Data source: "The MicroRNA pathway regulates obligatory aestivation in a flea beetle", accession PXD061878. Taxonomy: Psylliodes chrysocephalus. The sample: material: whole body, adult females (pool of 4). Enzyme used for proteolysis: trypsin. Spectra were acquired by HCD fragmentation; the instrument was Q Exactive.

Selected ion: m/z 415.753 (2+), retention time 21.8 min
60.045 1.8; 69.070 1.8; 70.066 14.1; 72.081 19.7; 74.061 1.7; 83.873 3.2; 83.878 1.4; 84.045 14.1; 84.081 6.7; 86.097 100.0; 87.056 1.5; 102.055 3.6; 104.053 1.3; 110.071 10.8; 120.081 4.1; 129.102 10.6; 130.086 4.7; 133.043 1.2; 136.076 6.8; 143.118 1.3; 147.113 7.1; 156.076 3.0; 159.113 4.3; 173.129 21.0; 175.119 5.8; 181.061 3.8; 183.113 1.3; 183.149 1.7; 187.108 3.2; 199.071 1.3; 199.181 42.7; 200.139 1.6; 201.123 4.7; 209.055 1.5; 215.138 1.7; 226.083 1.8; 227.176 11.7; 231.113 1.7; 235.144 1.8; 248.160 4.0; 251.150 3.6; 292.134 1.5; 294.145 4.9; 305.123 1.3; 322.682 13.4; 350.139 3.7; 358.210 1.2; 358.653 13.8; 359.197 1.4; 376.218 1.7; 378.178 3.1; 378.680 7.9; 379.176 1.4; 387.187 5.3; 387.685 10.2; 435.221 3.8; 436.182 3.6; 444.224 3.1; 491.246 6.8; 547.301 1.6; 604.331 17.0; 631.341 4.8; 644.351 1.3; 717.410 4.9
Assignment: ILIDQTK [almost certain]
Modifications: none
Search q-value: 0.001
Protein match: K Homology domain-containing protein (PSYICH_LOCUS14399, A0A9P0D9W0)
Location: 54-60
Protein's organism: Psylliodes chrysocephalus
Observed mass: 829.491 Da
Residues whose order the peaks leave open: none
Ion assignments:
ion	m/z
y1	147.113
y2	248.160
y3	376.218
y4	491.246
y5	604.331
y6	717.410
b2	227.176
y1-H2O	129.102
y1-NH3	130.086
y3-H2O	358.210
a2	199.181
T immonium	74.061
Q-NH3 immonium	84.045
K-NH3 immonium	84.081
L/I immonium	86.097